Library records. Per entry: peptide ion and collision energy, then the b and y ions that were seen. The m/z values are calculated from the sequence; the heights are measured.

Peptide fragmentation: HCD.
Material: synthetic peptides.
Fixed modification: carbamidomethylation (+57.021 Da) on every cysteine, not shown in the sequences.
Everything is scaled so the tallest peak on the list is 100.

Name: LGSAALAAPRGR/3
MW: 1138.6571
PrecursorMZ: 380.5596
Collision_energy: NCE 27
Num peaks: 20
171.113 8 b(2)
175.119 1 y(1)
232.140 1 y(2)
243.151 1 y(4)^2+
258.145 1 b(3)
278.669 1 y(5)^2+
314.188 4 y(6)^2+
329.182 1 b(4)
370.730 10 y(7)^2+
400.219 1 b(5)
406.248 22 y(8)^2+
441.767 16 y(9)^2+
485.283 45 y(10)^2+
513.794 100 y(11)^2+
556.331 2 y(5)
584.340 1 b(7)
627.369 5 y(6)
655.377 1 b(8)
740.453 2 y(7)
811.490 1 y(8)

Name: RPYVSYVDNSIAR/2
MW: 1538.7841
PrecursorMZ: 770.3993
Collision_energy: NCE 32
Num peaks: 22
175.119 42 y(1)
246.156 4 y(2)
254.161 6 b(2)
446.272 5 y(4)
516.293 5 b(4)
560.315 100 y(5)
591.283 13 b(10)^2+
675.342 5 y(6)
692.349 9 y(12)^2+
766.388 4 b(6)
774.410 4 y(7)
865.457 9 b(7)
937.474 6 y(8)
980.484 86 b(8)
1024.506 17 y(9)
1094.526 8 b(9)
1123.574 11 y(10)
1181.559 16 b(10)
1286.638 7 y(11)
1294.643 9 b(11)
1365.680 19 b(12)
1383.690 58 y(12)

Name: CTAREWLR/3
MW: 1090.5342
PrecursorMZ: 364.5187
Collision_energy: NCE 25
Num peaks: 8
175.119 21 y(1)
262.086 2 b(2)
288.203 26 y(2)
380.217 14 y(5)^2+
415.735 100 y(6)^2+
466.259 93 y(7)^2+
474.282 10 y(3)
603.325 9 y(4)

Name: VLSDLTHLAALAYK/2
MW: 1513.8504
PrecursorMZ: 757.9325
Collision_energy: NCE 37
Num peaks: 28
147.113 81 y(1)
213.160 87 b(2)
300.192 10 b(3)
310.176 100 y(2)
381.213 43 y(3)
415.219 26 b(4)
443.761 26 y(8)^2+
494.285 38 y(9)^2+
511.287 3 b(10)^2+
528.303 4 b(5)
550.827 4 y(10)^2+
565.334 30 y(5)
629.350 9 b(6)
636.372 60 y(6)
651.856 16 y(12)^2+
708.398 11 y(13)^2+
749.456 45 y(7)
766.409 33 b(7)
879.493 38 b(8)
886.515 51 y(8)
950.531 38 b(9)
987.562 34 y(9)
1021.568 53 b(10)
1100.646 7 y(10)
1134.652 20 b(11)
1205.689 9 b(12)
1215.673 7 y(11)
1302.705 26 y(12)

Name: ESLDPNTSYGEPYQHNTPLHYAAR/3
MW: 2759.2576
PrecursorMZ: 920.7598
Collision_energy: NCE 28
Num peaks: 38
175.119 17 y(1)
217.082 49 b(2)
246.156 7 y(2)
309.161 3 y(5)^2+
317.193 16 y(3)
330.166 11 b(3)
414.230 6 y(7)^2+
445.193 46 b(4)
464.754 2 y(8)^2+
480.257 22 y(4)
521.775 3 y(9)^2+
542.246 3 b(5)
590.305 16 y(10)^2+
617.315 14 y(5)
654.334 6 y(11)^2+
656.289 4 b(6)
730.399 1 y(6)
735.865 3 y(12)^2+
757.336 8 b(7)
784.392 100 y(13)^2+
827.452 51 y(7)
844.368 4 b(8)
848.913 6 y(14)^2+
877.424 60 y(15)^2+
928.500 18 y(8)
958.956 41 y(16)^2+
1002.472 46 y(17)^2+
1007.432 3 b(9)
1042.543 21 y(9)
1052.995 34 y(18)^2+
1110.017 16 y(19)^2+
1158.543 97 y(20)^2+
1179.602 21 y(10)
1193.496 2 b(11)
1216.057 12 y(21)^2+
1272.599 3 y(22)^2+
1307.660 6 y(11)
1567.776 13 y(13)

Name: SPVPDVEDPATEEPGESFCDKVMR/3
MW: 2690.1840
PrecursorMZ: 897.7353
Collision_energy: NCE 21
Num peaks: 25
175.119 2 y(1)
185.092 11 b(2)
284.160 31 b(3)
306.159 1 y(2)
521.744 2 y(8)^2+
533.323 2 y(4)
595.309 3 b(6)
663.302 14 y(11)^2+
724.351 1 b(7)
727.824 2 y(12)^2+
808.380 1 y(6)
839.378 7 b(8)
926.914 22 y(16)^2+
984.427 6 y(17)^2+
1007.468 1 b(10)
1042.481 2 y(8)
1048.949 9 y(18)^2+
1098.483 6 y(19)^2+
1108.516 1 b(11)
1155.996 4 y(20)^2+
1204.523 100 y(21)^2+
1237.558 1 b(12)
1254.057 7 y(22)^2+
1325.598 5 y(11)
1366.601 4 b(13)

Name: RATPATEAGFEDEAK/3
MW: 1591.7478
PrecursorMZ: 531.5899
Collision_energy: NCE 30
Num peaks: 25
147.113 7 y(1)
213.627 4 b(4)^2+
218.150 15 y(2)
228.146 1 b(2)
299.669 7 b(6)^2+
329.193 24 b(3)
347.193 8 y(3)
364.190 5 b(7)^2+
369.669 10 y(6)^2+
398.180 1 y(7)^2+
399.709 3 b(8)^2+
428.220 1 b(9)^2+
433.698 2 y(8)^2+
462.219 20 y(4)
497.283 60 b(5)
591.262 36 y(5)
598.331 35 b(6)
727.373 76 b(7)
738.330 30 y(6)
795.352 100 y(7)
798.410 7 b(8)
855.432 15 b(9)
866.389 55 y(8)
995.432 11 y(9)
1096.479 4 y(10)

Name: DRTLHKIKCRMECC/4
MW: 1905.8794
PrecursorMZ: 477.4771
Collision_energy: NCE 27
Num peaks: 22
179.048 42 y(1)
272.135 1 b(2)
312.167 5 b(5)^2+
331.538 1 b(8)^3+
339.079 8 y(2)
373.183 2 b(3)
376.214 16 b(6)^2+
432.756 7 b(7)^2+
436.915 2 b(10)^3+
474.547 2 y(10)^3+
480.596 5 b(11)^3+
486.267 6 b(4)
496.804 3 b(8)^2+
523.610 43 b(12)^3+
576.953 100 b(13)^3+
578.740 4 y(8)^2+
623.326 7 b(5)
642.788 7 y(9)^2+
711.317 2 y(10)^2+
751.421 2 b(6)
784.911 1 b(12)^2+
818.383 1 y(12)^2+

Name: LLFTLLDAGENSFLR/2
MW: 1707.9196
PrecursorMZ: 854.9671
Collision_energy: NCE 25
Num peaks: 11
227.175 51 b(2)
475.292 25 b(4)
588.376 21 b(5)
701.460 21 b(6)
765.389 22 y(6)
822.410 72 y(7)
893.448 34 y(8)
1008.474 100 y(9)
1121.559 72 y(10)
1234.643 32 y(11)
1335.690 26 y(12)